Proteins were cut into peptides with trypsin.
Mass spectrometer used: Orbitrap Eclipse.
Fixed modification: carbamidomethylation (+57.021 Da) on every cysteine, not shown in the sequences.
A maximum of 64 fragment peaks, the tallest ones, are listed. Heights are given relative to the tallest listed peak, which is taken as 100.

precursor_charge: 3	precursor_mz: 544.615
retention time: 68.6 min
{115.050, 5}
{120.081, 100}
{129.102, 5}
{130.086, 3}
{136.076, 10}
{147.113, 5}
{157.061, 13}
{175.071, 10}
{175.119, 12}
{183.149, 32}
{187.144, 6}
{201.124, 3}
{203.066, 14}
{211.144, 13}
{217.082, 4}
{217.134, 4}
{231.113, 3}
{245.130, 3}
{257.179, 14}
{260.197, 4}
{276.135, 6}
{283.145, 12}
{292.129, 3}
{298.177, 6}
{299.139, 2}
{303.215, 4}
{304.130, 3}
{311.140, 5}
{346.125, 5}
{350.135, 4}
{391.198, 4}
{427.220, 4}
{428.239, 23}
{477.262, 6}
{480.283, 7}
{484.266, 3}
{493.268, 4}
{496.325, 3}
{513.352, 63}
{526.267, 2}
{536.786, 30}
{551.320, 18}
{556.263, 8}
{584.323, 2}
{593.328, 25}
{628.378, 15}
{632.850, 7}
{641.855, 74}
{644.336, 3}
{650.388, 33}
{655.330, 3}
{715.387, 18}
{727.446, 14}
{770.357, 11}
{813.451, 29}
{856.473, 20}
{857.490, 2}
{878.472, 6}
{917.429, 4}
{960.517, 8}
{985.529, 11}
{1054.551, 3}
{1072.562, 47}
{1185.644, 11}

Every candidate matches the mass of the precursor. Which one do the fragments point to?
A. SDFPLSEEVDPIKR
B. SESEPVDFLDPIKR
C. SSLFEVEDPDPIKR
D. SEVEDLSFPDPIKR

The answer is A.

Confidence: very high, 99%
Ions assigned:
  120.081 immonium F
  175.071 a2
  175.119 y1
  183.149 PL-CO internal
  201.124 LS internal
  203.066 b2
  211.144 PL internal
  217.082 SE internal
  217.134 FP-CO internal
  245.130 FP internal
  257.179 y4 2+
  298.177 PLS internal
  303.215 y2
  346.125 SEE internal
  350.135 b3
  427.220 PLSE internal
  428.239 y11 3+
  477.262 y12 3+
  484.266 y8-H2O 2+
  493.268 y8 2+
  496.325 y4-NH3
  513.352 y4
  536.786 y9 2+
  556.263 PLSEE internal
  584.323 y10-H2O 2+
  593.328 y10 2+
  628.378 y5
  632.850 y11-H2O 2+
  641.855 y11 2+
  655.330 PLSEEV internal
  715.387 y12 2+
  727.446 y6
  985.529 y8
  1054.551 y9-H2O
  1072.562 y9
  1185.644 y10
Likely co-fragmented peptide: GAFYVAGYIK (2+, m/z 544.79): y1 147.113, y2 260.197, b3 276.135, y4 480.283, y5 551.320, y6 650.388, y7 813.451, y8 960.517